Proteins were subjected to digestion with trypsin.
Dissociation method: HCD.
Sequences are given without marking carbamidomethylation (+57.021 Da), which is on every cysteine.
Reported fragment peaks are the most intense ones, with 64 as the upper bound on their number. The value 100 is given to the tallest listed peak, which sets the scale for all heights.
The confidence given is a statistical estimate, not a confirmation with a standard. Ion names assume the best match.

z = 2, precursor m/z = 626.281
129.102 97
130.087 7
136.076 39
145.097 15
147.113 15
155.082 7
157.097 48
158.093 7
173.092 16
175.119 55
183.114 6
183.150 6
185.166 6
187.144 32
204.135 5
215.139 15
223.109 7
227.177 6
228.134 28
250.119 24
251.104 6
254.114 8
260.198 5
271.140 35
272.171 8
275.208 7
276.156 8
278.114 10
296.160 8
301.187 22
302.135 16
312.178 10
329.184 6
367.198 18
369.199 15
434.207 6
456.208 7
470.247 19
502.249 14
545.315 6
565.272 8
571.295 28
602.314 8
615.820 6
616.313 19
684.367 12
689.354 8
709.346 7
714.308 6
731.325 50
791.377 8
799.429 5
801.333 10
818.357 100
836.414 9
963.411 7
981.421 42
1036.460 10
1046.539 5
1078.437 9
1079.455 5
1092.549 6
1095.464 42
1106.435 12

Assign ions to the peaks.
y1+ 175.12
y2+ 312.18
y3+ 369.20
y4+ 470.25
y5+ 571.30
y6+ 731.33
y7+ 818.36
y8+ 981.42
y9+ 1095.46
b1+ 157.10
b2+ 271.14
b3+ 434.21
y1-NH3+ 158.09
y7-NH3+ 801.33
y8-H2O+ 963.41
y9-NH3+ 1078.44
b2-NH3+ 254.11
a1+ 129.10
YS-CO internal 223.11
NY-CO internal 250.12
YS internal 251.10
NY internal 278.11
immonium Y 136.08

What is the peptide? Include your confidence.
(+43.01)-INYSCTTGHR - 99%

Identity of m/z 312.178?
The identity of the m/z 312.178 peak is y2+: the last 2 residues (HR), charge 1+.